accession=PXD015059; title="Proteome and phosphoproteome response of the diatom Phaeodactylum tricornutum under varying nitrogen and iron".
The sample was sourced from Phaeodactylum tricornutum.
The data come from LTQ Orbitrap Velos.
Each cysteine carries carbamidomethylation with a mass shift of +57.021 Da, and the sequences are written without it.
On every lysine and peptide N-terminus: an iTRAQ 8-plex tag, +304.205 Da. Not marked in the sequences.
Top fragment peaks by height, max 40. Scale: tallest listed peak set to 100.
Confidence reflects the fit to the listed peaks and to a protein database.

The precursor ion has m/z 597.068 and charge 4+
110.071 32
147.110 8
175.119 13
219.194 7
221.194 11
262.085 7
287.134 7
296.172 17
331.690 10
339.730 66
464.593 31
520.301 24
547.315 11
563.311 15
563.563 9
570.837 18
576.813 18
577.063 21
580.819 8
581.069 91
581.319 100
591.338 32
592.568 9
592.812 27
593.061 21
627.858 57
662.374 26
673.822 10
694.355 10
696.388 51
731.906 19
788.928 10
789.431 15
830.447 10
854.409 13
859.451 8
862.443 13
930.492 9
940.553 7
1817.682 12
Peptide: SQAAM[Oxidation]NAHNTVFDAKR [secure, 99%]
Elemental formula: C87[13C]14H165N31[15N]2O31S
Cleavages seen: 12 of 15
Observed mass: 2384.243 Da
Fragment annotation:
precursor-CH4SO(4+) 13C	581.319
precursor-CH4SO(4+)	581.069
y3(2+)	339.730
y8(2+)	627.858
y9(2+)	696.388
b3	591.338
Imm-H	110.071
y9(3+)	464.593
precursor-NH3(4+)	592.812
b4	662.374
b2	520.301
precursor-NH3(4+) 13C	593.061
y10(2+)	731.906
y7(2+)	570.837
y11(2+) 13C	789.431
y12(2+)	862.443
b13(2+)	854.409
y1	175.119
y11(2+)	788.928
b10(2+)	673.822
y12-CH4SO(2+)	830.447
b7-CH4SO	930.492
precursor-H2O(4+)	592.568
b6-CH4SO	859.451
M[Oxidation]N internal	262.085
y5	940.553